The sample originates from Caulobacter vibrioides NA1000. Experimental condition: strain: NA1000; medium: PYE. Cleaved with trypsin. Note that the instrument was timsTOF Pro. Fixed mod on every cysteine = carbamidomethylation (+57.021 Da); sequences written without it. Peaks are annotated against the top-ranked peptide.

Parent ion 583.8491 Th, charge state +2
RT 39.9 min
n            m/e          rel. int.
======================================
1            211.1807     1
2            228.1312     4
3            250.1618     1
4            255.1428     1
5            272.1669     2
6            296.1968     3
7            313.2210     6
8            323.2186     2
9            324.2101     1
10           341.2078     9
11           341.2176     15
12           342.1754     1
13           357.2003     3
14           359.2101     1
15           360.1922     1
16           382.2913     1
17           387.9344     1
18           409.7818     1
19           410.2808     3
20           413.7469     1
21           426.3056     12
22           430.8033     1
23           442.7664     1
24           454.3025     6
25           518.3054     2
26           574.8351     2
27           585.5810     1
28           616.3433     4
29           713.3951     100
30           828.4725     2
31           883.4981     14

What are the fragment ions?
[(272.1669, "y2 +PR"), (359.2101, "y3 +S"), (616.3433, "y6 +GSI"), (713.3951, "y7 +P"), (357.2003, "y7++"), (413.7469, "y8++ +I"), (883.4981, "y9 +G"), (341.2176, "b4"), (454.3025, "b5 +I"), (255.1428, "y2-NH3"), (342.1754, "y3-NH3"), (518.3054, "y11-H2O++"), (313.2210, "a4"), (426.3056, "a5"), (574.8351, "parent-H2O++")]

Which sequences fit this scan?
1. LGLGIPGSISPR: 99%

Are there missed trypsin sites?
None were missed.

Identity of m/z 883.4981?
The ion y9 gives the peak at m/z 883.4981; it corresponds to the last 9 residues (GIPGSISPR), charge 1+.

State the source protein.
Glucokinase (CCNA_02549, A0A0H3CAT2), residues 61 to 72.